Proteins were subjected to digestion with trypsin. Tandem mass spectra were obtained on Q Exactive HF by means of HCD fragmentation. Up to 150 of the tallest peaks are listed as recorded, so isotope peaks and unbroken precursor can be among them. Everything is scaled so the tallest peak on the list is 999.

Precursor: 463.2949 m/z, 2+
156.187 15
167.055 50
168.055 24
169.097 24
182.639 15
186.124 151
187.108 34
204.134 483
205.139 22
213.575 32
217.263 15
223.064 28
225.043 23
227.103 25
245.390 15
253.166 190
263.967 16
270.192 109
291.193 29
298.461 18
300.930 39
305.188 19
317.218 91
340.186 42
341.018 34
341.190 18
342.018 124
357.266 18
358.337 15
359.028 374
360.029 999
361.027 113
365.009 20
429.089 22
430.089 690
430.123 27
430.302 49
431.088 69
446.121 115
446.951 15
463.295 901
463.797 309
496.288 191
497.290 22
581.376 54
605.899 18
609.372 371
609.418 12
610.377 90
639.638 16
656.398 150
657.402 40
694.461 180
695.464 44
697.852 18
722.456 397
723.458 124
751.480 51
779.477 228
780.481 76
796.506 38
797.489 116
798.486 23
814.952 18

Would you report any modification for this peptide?
No modifications to list.

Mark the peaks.
463.295  precursor++
204.134  y2
722.456  b6
609.372  b5
463.797  precursor++ iso1
779.477  b7
496.288  b4
253.166  b2-NH3
694.461  a6
186.124  y2-H2O
656.398  y6
723.458  b6 iso1
270.192  b2
317.218  y3
610.377  b5 iso1
780.481  b7 iso1
581.376  a5
751.480  a7
430.302  y4
695.464  a6 iso1
340.186  internal PEL
657.402  y6 iso1
187.108  y2-NH3
205.139  y2 iso1
497.290  b4 iso1
305.188  b5++
341.190  internal PEL iso1

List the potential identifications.
LRPELLGK [high]

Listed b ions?
b2, b4, b5, b6 and b7.

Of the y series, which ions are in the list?
y2, y3, y4 and y6.